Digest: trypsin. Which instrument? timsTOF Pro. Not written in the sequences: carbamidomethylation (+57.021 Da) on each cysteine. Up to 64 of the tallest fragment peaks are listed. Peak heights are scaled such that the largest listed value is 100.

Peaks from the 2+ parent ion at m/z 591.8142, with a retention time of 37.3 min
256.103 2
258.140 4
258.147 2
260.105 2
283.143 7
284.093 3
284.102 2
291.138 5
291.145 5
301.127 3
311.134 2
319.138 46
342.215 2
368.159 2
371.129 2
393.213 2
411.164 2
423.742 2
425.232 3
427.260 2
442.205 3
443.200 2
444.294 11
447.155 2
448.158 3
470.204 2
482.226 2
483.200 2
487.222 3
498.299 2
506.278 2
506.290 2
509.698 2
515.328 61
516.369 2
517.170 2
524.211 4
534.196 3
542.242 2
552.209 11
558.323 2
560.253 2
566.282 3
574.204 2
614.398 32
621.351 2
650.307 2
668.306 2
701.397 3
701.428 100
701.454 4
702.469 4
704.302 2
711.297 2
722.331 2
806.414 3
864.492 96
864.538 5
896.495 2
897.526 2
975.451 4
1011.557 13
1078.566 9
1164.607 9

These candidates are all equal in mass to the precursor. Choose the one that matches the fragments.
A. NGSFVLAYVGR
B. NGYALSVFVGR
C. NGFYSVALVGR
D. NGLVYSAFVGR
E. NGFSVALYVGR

C = NGFYSVALVGR.

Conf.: 99%
Annotation:
ion	m/z
a3	291.145
b3-H2O	301.127
b3	319.138
y7-H2O++	342.215
int. GFY	368.159
y8-H2O++	423.742
y4-NH3	427.260
y4	444.294
y5-NH3	498.299
y9++	506.290
y5	515.328
b5-NH3	552.209
y6	614.398
b6	668.306
y7	701.428
y8	864.492
y9	1011.557